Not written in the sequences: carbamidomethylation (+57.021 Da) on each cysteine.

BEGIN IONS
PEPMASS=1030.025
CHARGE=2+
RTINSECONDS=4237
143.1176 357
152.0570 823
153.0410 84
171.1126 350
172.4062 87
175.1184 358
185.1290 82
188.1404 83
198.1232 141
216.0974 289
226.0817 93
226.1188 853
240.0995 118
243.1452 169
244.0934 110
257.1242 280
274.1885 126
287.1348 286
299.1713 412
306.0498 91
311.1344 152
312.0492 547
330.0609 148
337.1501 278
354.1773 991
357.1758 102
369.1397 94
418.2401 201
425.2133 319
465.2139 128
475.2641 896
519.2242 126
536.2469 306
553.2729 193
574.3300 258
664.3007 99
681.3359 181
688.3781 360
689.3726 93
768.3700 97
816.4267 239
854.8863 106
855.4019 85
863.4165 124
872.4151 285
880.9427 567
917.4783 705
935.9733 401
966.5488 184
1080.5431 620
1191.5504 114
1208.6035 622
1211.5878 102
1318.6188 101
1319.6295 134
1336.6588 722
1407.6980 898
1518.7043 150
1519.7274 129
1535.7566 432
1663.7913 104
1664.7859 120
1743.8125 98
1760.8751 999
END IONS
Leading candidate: AVQPQQAQQYTQNVGGSVR, 0.99
Chemical formula: C86H139N29O30; Calculated mass: 2058.0243 Da; Intensity explained: 66%; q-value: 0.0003; Source protein: Protein lin-41 (lin-41, Q9U489); Protein positions: 423-441; Stretches of unproven order: A1-V2, P4-Q5, G16-S17
Identified fragments:
ion	m/z
y1+	175.12
y2+	274.19
y4+	418.24
y5+	475.26
y6+	574.33
y7+	688.38
y8+	816.43
y9+	917.48
y10+	1080.54
y11+	1208.60
y12+	1336.66
y13+	1407.70
y14+	1535.76
y16+	1760.88
y16++	880.94
b2+	171.11
b3+	299.17
y12-NH3+	1319.63
y16-NH3++	872.42
a2+	143.12
int QP-CO	198.12
int QP	226.12
int QQ	257.12
int QPQ	354.18
int PQQA	425.21
int PQQAQ	553.27
int PQQAQQ	681.34

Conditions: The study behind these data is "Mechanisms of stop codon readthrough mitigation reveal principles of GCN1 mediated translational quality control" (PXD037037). The study's record names Caenorhabditis elegans and Homo sapiens. Digest: trypsin. Acquired on Q Exactive HF with HCD.